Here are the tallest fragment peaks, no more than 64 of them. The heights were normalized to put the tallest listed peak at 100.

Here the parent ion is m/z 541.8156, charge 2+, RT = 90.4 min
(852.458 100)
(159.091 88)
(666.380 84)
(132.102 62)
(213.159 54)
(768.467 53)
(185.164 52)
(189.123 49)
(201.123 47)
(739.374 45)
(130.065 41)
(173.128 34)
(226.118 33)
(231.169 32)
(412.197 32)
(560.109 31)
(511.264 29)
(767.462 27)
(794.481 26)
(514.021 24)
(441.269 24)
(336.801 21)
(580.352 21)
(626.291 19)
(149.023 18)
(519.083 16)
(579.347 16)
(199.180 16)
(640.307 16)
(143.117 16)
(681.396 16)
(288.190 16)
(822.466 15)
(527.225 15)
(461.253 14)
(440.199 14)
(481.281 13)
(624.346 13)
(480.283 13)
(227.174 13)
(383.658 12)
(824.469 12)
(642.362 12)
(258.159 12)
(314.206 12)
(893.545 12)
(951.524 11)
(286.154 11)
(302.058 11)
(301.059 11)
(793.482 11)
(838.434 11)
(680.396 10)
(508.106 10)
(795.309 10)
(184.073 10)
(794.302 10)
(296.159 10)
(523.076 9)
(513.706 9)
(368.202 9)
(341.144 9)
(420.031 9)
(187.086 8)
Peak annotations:
y1 +L	132.102
y2 +V	231.169
y5 +PQW	642.362
b2 +VL	213.159
b4 +ID	441.269
b6 +PQ	666.380
b7 +W	852.458
b8 +V	951.524
y6-H2O	739.374
a2	185.164
a7	824.469
int(DPQ)	341.144
int(PQW)	412.197
int(PQWV)	511.264
int(DPQW)	527.225
imm(W)	159.091
Peptide call: VLIDPQWVL - 99%
Elemental formula: C53H83N11O13 | Error: -0.5 ppm | Matched intensity: 43% | Organism: Homo sapiens
Probable second peptide in the scan: SLLPPTALVGL [z=2] - y2 189.123, b2 201.123, y3 288.190, b3 314.206, b7 680.396, y8 767.462, b8 793.482

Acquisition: The sample derives from Homo sapiens. Recorded for this sample: material: tumor tissue; clinical group: clear cell renal cell carcinoma; extract: HLA class I peptides (W6/32 immunoprecipitation). Protease treatment was omitted before the peptides were measured. Fragmentation: HCD; instrument: LTQ Orbitrap.